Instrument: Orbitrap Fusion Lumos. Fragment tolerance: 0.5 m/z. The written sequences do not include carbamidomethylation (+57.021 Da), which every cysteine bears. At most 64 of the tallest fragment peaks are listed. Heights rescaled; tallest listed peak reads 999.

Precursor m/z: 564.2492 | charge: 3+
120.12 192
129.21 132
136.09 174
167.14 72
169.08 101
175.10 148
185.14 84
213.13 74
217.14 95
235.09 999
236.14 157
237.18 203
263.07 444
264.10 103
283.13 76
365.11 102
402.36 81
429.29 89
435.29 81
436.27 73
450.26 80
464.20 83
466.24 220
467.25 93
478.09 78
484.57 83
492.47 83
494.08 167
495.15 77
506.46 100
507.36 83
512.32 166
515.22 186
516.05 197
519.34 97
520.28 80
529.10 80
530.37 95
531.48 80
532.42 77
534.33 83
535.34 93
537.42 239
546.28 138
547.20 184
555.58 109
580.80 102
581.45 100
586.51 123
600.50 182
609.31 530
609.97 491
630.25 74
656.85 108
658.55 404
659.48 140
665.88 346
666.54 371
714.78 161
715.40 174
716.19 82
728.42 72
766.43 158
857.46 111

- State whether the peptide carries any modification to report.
  Yes. Reportable: phosphorylation on S9.

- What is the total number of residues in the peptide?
  It has 14 residues.

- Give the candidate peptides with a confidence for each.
  DFLGSSEES[+79.9663]EKNLR
Estimated confidence: 0.98

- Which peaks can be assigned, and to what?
  175.10 y1, 402.36 y3, 530.37 y4, 478.09 y7²⁺, 586.51 y9²⁺, 630.25 y10²⁺, 658.55 y11²⁺, 714.78 y12²⁺, 263.07 b2, 581.45 b10²⁺, 512.32 y4-H2O, 728.42 y6-H3PO4, 857.46 y7-H3PO4, 537.42 y9-H3PO4²⁺, 609.31 y11-H3PO4²⁺, 665.88 y12-H3PO4²⁺, 235.09 a2, 120.12 imm. F

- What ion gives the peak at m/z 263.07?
  The peak at m/z 263.07 is assigned to b2, which represents the first 2 residues (DF), charge 1+.

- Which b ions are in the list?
  b2 and b10.